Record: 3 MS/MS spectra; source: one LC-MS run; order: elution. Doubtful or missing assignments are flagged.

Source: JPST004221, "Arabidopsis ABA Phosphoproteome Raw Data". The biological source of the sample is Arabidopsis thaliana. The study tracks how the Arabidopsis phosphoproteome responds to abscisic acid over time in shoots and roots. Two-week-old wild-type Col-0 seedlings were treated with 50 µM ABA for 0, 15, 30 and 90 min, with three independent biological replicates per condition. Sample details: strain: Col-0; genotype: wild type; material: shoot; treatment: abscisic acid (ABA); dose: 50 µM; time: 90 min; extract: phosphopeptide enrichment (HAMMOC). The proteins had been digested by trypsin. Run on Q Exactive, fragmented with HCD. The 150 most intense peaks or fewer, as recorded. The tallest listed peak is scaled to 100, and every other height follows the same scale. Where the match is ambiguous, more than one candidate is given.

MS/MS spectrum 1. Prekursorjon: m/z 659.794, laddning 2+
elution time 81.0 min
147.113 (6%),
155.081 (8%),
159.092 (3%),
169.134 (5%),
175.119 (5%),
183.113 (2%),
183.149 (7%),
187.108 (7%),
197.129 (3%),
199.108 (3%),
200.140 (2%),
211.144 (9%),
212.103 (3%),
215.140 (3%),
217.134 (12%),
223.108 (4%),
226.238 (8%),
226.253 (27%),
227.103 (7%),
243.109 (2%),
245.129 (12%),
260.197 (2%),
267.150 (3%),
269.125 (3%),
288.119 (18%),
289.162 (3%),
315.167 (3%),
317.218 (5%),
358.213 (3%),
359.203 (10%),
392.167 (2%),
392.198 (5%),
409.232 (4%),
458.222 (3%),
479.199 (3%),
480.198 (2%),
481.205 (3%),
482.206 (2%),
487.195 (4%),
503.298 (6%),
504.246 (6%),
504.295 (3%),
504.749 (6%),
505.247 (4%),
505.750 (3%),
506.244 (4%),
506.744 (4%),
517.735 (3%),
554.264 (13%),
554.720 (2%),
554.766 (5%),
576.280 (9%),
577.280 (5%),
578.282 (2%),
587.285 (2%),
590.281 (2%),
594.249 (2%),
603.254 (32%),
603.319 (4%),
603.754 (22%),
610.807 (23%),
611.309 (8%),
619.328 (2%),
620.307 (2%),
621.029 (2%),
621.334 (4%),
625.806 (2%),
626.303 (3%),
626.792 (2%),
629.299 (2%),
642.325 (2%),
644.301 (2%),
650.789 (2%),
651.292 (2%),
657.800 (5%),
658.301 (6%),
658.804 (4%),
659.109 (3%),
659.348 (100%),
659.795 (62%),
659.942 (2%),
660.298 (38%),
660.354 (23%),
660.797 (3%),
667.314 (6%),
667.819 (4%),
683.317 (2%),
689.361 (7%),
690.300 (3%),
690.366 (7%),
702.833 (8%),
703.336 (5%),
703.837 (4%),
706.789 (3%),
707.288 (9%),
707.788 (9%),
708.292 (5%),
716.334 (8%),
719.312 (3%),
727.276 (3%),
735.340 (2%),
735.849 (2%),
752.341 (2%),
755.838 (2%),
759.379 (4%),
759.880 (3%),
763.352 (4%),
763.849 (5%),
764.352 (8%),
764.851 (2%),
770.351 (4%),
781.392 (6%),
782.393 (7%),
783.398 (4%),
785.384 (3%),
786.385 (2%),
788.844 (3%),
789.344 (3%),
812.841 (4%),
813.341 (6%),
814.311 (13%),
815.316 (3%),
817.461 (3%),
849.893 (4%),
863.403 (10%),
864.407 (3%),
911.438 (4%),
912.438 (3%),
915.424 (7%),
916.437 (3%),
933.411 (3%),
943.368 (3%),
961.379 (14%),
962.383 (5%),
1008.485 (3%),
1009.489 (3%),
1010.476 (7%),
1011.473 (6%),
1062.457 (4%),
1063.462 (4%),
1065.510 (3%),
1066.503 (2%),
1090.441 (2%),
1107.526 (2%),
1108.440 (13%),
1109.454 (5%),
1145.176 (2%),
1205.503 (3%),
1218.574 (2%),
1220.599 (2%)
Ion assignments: y1 (175.119), a2 (183.149), b2 (211.144), y2-NH3 (245.129), b3 (358.213), y3 (359.203), PFF internal (392.198), y10-H3PO4++ (554.264), y10-H3PO4++ iso1 (554.766), y10-H2O++ (594.249), y10++ (603.254), y10++ iso1 (603.754), precursor-H3PO4++ (610.807), precursor-H3PO4++ iso1 (611.309), y6-H3PO4 (629.299), precursor-H2O++ (650.789), precursor-H2O++ iso1 (651.292), precursor++ (659.795), precursor++ iso1 (660.298), precursor++ iso2 (660.797), y7-H3PO4 (716.334), y6 (727.276), y7 (814.311), y7 iso1 (815.316), y8-H3PO4 (863.403), y8-H3PO4 iso1 (864.407), b8-NH3 (943.368), y8 (961.379), y8 iso1 (962.383), y9-H3PO4 (1010.476), y9-H3PO4 iso1 (1011.473), y9-H2O (1090.441), y10-H3PO4 (1107.526), y9 (1108.440), y10 (1205.503)
Best candidate: IPFFSSNS(+79.97)PSR
Assignment confidence: very likely, 90%
Other candidates: IPFFSS(+79.97)NSPSR (long shot, 10%)
The doubt is over which residue is modified.
Matched intensity: 38% | Residues the ladder does not order: S6-S8, P9-S10

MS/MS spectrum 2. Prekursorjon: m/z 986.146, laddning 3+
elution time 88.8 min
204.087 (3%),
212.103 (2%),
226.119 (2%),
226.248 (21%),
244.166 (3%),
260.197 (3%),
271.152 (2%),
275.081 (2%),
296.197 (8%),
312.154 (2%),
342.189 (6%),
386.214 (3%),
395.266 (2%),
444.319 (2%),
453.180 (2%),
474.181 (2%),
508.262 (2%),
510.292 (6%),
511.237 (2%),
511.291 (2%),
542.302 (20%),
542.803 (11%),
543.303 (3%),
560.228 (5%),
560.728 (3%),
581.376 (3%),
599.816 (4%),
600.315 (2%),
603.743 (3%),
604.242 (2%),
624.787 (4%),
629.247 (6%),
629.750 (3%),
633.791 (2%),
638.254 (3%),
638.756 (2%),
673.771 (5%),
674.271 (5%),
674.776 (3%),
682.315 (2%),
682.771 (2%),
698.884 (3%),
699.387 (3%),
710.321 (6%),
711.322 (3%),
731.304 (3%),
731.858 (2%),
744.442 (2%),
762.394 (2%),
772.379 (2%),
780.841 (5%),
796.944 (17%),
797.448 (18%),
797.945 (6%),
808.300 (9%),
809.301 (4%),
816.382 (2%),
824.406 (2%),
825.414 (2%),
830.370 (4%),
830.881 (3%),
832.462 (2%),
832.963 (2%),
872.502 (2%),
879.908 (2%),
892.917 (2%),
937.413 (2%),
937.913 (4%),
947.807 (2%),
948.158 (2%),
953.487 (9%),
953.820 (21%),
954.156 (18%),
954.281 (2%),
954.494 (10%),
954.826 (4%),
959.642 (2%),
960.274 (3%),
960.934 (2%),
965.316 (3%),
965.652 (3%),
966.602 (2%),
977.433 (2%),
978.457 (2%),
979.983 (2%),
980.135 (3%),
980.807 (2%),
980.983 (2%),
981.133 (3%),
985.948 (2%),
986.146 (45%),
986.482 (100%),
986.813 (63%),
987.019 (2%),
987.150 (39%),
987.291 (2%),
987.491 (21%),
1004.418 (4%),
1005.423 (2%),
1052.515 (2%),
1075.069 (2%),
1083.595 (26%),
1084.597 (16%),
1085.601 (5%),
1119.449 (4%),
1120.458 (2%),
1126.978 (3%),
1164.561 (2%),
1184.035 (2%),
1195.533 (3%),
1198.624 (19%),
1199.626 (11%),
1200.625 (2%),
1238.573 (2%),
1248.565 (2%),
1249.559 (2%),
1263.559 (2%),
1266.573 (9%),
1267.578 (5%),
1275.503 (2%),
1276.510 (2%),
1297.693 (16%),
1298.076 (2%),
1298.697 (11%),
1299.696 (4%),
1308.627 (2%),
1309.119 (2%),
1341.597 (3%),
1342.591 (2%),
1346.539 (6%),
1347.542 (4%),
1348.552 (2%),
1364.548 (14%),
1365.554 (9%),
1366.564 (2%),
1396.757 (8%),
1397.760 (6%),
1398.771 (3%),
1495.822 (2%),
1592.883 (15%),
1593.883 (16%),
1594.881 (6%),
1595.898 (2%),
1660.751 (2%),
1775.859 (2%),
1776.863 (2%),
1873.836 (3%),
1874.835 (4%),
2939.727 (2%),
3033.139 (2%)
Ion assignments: PN internal (212.103), y2 (260.197), b2 (271.152), PVV internal (296.197), DPV internal (312.154), b3 (342.189), PVVV internal (395.266), y4 (444.319), b8++ (453.180), b5-H3PO4 (508.262), PVVVD internal (510.292), b10-H3PO4++ (511.237), PVVVD internal iso1 (511.291), y9++ (542.302), y9++ iso1 (542.803), y9++ iso2 (543.303), b10++ (560.228), b10++ iso1 (560.728), y5 (581.376), y10++ (599.816), y10++ iso1 (600.315), b11++ (603.743), b11++ iso1 (604.242), b13-H3PO4++ (633.791), b12-H2O++ (638.254), b12-H2O++ iso1 (638.756), b13-H2O++ (673.771), b13-H2O++ iso1 (674.271), b13-H2O++ iso2 (674.776), b14-H3PO4++ (682.315), b13++ (682.771), y12++ (698.884), y12++ iso1 (699.387), b7-H3PO4 (710.321), PNQYHA internal (711.322), b14++ (731.304), y6 (744.442), b15++ (780.841), y14++ (796.944), y14++ iso1 (797.448), y14++ iso2 (797.945), b7 (808.300), b7 iso1 (809.301), b16++ (830.370), y15++ (832.462), y15++ iso1 (832.963), y7 (872.502), b17++ (879.908), b18++ (937.413), precursor-H3PO4+++ (953.487), precursor-H3PO4+++ iso1 (953.820), precursor-H3PO4+++ iso2 (954.156), precursor-H3PO4+++ iso3 (954.494), b19-NH3++ (977.433), precursor-H2O+++ (980.135), precursor+++ (986.146), precursor+++ iso1 (986.482), precursor+++ iso2 (986.813), precursor+++ iso3 (987.150), b9 (1004.418), b9 iso1 (1005.423), y20++ (1075.069), y9 (1083.595), y9 iso1 (1084.597), y9 iso2 (1085.601), b10 (1119.449), b10 iso1 (1120.458), b12-H3PO4 (1195.533), y10 (1198.624), y10 iso1 (1199.626), y10 iso2 (1200.625), b13-H3PO4 (1266.573), b13-H3PO4 iso1 (1267.578), b12-H2O (1275.503), b12-H2O iso1 (1276.510), y11 (1297.693), y11 iso1 (1298.697), y11 iso2 (1299.696), b13-H2O (1346.539), b13-H2O iso1 (1347.542), b13-H2O iso2 (1348.552), b13 (1364.548), b13 iso1 (1365.554), b13 iso2 (1366.564), y12 (1396.757), y12 iso1 (1397.760), y12 iso2 (1398.771), y13 (1495.822), y14 (1592.883), y14 iso1 (1593.883), y14 iso2 (1594.881), b18-H3PO4 (1775.859), b18-H3PO4 iso1 (1776.863), b18 (1873.836), b18 iso1 (1874.835)
Best candidate: NRAPS(+79.97)SDPVDSSAPVVVDPNQYHAILK
Assignment confidence: toss-up, 60%
Other candidates: NRAPSS(+79.97)DPVDSSAPVVVDPNQYHAILK (long shot, 35%)
The doubt is over which residue is modified.

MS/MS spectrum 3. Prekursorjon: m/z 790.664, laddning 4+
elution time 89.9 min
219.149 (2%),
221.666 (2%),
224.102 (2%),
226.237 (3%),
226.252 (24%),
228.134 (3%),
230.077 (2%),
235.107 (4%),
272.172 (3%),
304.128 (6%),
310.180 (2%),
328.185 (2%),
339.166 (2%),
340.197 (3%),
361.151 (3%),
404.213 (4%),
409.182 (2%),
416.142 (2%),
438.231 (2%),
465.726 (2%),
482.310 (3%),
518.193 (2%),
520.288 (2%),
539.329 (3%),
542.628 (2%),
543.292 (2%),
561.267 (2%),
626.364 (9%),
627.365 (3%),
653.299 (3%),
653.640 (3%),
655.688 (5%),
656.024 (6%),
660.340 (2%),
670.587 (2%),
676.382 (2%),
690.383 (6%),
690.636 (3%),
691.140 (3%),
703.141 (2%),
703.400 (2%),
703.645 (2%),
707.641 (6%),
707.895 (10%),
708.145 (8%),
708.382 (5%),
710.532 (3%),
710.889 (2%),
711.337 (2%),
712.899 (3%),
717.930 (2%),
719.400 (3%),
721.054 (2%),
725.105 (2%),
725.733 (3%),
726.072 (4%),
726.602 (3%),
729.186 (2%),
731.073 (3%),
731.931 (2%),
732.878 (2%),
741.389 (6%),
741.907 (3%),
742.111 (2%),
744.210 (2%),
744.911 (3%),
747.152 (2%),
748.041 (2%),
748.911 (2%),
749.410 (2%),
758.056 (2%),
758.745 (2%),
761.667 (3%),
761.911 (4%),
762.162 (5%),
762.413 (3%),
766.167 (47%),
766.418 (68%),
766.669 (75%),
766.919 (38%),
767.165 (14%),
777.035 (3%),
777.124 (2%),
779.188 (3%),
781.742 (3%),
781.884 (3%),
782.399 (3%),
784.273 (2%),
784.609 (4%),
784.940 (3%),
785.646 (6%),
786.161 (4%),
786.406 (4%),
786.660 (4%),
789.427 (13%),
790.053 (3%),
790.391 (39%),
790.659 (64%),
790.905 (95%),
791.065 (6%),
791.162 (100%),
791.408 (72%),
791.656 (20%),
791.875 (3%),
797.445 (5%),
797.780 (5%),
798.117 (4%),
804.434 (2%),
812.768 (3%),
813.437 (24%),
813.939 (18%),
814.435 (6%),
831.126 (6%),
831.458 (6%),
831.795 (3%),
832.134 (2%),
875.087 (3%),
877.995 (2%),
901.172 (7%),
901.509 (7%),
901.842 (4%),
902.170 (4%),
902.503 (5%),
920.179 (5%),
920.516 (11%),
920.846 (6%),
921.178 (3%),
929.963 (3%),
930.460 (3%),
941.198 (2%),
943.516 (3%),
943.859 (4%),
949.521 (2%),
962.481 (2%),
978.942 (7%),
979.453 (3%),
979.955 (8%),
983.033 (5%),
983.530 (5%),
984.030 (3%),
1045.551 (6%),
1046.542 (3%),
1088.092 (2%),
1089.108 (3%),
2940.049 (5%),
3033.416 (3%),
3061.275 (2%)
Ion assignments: b2 (235.107), y2 (272.172), b3-H3PO4 (304.128), PNK internal (340.197), b4-H3PO4 (361.151), y4 (482.310), y9++ (520.288), y5 (539.329), y15+++ (542.628), y6 (626.364), y6 iso1 (627.365), y18+++ (655.688), y18+++ iso1 (656.024), y26++++ (690.383), y26++++ iso1 (690.636), y20+++ (725.733), y20+++ iso1 (726.072), precursor-H3PO4++++ (766.167), precursor-H3PO4++++ iso1 (766.418), precursor-H3PO4++++ iso2 (766.669), precursor-H3PO4++++ iso3 (766.919), precursor-H2O++++ (786.161), precursor-NH3++++ (786.406), precursor-NH3++++ iso1 (786.660), precursor++++ (790.659), precursor++++ iso1 (790.905), precursor++++ iso2 (791.162), precursor++++ iso3 (791.408), y22+++ (797.445), y22+++ iso1 (797.780), y22+++ iso2 (798.117), y15-H2O++ (804.434), y15++ (813.437), y15++ iso1 (813.939), y15++ iso2 (814.435), y23+++ (831.126), y23+++ iso1 (831.458), y23+++ iso2 (831.795), y23+++ iso3 (832.134), y25+++ (901.172), y25+++ iso1 (901.509), y25+++ iso2 (901.842), y25+++ iso3 (902.170), y26+++ (920.179), y26+++ iso1 (920.516), y26+++ iso2 (920.846), y26+++ iso3 (921.178), y18++ (983.033), y18++ iso1 (983.530), y18++ iso2 (984.030), y20++ (1088.092)
Best candidate: SFS(+79.97)GPLTSKPLPNKPLSTTSHLYSGPIPR
Assignment confidence: toss-up, 60%
Other candidates: SFSGPLTS(+79.97)KPLPNKPLSTTSHLYSGPIPR (long shot, 15%); SFSGPLT(+79.97)SKPLPNKPLSTTSHLYSGPIPR (long shot, 10%)
The doubt is over which residue is modified.